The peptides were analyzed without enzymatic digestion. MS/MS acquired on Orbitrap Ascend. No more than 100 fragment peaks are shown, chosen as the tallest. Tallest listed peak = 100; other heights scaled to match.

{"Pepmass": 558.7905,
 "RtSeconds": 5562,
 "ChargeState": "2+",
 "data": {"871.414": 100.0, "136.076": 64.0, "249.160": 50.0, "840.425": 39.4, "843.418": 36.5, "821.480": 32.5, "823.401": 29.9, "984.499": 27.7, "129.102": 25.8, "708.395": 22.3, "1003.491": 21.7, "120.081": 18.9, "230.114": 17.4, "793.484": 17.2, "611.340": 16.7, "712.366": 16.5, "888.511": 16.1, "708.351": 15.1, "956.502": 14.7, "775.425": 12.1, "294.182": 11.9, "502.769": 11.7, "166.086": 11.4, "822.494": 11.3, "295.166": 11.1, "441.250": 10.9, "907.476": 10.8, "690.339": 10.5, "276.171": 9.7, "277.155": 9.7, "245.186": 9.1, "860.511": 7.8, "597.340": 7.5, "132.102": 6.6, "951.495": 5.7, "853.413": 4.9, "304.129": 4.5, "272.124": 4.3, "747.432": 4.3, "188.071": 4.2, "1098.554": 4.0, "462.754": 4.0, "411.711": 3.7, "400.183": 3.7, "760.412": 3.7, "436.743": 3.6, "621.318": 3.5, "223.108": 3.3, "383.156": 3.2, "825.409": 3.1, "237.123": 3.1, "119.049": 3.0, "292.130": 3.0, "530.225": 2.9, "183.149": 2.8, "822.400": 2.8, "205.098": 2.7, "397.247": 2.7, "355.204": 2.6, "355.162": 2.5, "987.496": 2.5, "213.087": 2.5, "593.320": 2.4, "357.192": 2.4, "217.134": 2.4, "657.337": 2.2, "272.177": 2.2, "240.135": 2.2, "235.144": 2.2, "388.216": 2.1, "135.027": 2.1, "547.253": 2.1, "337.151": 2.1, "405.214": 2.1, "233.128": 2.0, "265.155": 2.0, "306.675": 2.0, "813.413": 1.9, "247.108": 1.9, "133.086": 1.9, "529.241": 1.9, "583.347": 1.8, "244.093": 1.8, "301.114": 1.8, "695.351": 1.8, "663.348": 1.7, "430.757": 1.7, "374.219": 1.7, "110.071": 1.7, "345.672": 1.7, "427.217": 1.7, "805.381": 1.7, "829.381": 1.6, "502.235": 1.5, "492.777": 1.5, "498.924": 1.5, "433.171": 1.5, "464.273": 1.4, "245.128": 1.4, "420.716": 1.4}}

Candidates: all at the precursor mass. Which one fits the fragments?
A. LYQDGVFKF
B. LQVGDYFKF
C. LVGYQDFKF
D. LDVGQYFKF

Result: A, LYQDGVFKF.

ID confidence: 0.99
Peak identities: 166.086 y1 | 294.182 y2 | 441.250 y3 | 597.340 y5 | 712.366 y6 | 840.425 y7 | 420.716 y7^2 | 1003.491 y8 | 277.155 b2 | 405.214 b3 | 823.401 b7 | 951.495 b8 | 276.171 y2-18 | 411.711 y7-18^2 | 502.235 b4-18 | 805.381 b7-18 | 249.160 a2 | 272.124 int(DGV) | 301.114 int(QDG) | 400.183 int(QDGV) | 120.081 F immonium | 136.076 Y immonium